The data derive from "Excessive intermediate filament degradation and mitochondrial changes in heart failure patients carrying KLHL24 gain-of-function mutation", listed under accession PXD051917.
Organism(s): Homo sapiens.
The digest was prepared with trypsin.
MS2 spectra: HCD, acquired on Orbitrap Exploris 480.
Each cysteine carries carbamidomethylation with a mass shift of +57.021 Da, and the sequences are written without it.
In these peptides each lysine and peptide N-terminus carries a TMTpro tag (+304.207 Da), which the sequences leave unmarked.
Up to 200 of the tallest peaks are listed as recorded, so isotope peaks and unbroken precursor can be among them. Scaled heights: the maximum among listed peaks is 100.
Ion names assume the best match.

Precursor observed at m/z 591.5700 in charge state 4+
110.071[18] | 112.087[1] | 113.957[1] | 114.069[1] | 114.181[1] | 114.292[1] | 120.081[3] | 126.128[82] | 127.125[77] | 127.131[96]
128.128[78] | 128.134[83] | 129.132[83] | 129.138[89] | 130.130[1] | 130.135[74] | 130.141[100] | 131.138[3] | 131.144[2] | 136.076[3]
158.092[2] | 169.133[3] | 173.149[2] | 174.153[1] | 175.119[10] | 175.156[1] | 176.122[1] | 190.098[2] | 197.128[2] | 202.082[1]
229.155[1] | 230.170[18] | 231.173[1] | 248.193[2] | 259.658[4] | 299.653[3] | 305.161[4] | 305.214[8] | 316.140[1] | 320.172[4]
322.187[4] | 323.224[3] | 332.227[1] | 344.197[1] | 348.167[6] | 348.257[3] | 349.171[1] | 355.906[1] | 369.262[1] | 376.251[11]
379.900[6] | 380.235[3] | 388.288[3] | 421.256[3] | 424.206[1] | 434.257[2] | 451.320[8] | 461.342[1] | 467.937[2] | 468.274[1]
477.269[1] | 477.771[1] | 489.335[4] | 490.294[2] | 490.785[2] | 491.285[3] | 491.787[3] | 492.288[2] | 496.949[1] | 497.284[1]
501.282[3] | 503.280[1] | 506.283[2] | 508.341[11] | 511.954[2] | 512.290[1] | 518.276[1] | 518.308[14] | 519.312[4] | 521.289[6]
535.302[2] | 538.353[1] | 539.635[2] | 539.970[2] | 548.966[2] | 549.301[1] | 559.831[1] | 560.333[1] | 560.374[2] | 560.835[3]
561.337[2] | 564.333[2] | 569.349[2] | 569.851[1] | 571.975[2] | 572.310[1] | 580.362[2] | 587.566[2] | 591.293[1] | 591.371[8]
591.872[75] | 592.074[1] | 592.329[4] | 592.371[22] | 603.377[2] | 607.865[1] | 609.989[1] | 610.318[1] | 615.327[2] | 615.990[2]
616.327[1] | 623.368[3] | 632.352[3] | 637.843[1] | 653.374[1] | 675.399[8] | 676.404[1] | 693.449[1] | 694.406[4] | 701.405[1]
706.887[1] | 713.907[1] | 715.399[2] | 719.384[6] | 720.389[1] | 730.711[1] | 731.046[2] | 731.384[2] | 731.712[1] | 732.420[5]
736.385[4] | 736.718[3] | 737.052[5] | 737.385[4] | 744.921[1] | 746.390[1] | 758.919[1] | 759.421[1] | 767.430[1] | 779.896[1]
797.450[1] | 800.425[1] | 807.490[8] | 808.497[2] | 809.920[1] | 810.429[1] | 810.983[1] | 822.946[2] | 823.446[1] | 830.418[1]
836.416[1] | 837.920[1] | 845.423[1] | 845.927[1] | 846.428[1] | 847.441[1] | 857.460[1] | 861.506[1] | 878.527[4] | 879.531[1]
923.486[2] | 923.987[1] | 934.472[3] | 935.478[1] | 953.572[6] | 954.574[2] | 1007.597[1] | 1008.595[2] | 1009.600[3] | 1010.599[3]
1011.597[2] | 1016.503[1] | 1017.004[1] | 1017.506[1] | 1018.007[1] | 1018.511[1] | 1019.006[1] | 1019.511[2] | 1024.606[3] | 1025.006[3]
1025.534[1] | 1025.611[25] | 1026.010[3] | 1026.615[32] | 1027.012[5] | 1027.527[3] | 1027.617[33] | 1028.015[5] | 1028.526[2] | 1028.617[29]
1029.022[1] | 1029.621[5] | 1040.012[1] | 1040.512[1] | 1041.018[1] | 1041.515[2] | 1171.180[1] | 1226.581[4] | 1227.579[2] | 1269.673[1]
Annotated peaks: 112.09 -> Imm-R-NH3, 120.08 -> Imm-F, 126.13 -> tag reporter, 127.13 -> tag reporter, 127.13 -> tag reporter, 128.13 -> tag reporter, 128.13 -> tag reporter, 129.13 -> tag reporter, 129.14 -> tag reporter, 130.13 -> tag reporter, 130.14 -> tag reporter, 130.14 -> tag reporter, 131.14 -> tag reporter, 131.14 -> tag reporter, 136.08 -> Imm-Y, 158.09 -> y1-NH3, 175.12 -> y1, 176.12 -> y1 iso1, 259.66 -> y4++, 305.16 -> y2-NH3, 305.21 -> tag ion, 322.19 -> y2, 344.20 -> int. PVF, 369.26 -> b1++, 379.90 -> b4+++, 380.24 -> b4+++ iso1, 421.26 -> y3, 434.26 -> b5+++, 477.27 -> b6+++, 501.28 -> y4-NH3, 506.28 -> b7+++, 518.31 -> y4, 519.31 -> y4 iso1, 548.97 -> b8+++, 549.30 -> b8+++ iso1, 560.84 -> b4-NH3++, 561.34 -> b4-NH3++ iso1, 569.35 -> b4++, 569.85 -> b4++ iso1, 615.33 -> y5-NH3, 615.99 -> b10+++, 616.33 -> b10+++ iso1, 632.35 -> y5, 706.89 -> b6-NH3++, 715.40 -> b6++, 719.38 -> y6, 720.39 -> y6 iso1, 758.92 -> b7++, 759.42 -> b7++ iso1, 822.95 -> b8++, 823.45 -> b8++ iso1, 830.42 -> y7-NH3, 857.46 -> b9-H2O++, 923.49 -> b10++, 923.99 -> b10++ iso1, 934.47 -> y8, 935.48 -> y8 iso1, 1226.58 -> y10, 1227.58 -> y10 iso1
Proposed peptide: KREDYESQSNPVFR - firm
Mods: only the fixed ones
Formula: C91[13C]14H165N25[15N]4O32
Theoretical neutral mass: 2362.2527 Da
Error: -0.7 ppm
Bond coverage: 11 of 13
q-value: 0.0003
From protein: Chloride channel CLIC-like protein 1 (CLCC1, Q96S66)
Residues: 85-98
Protein's organism: Homo sapiens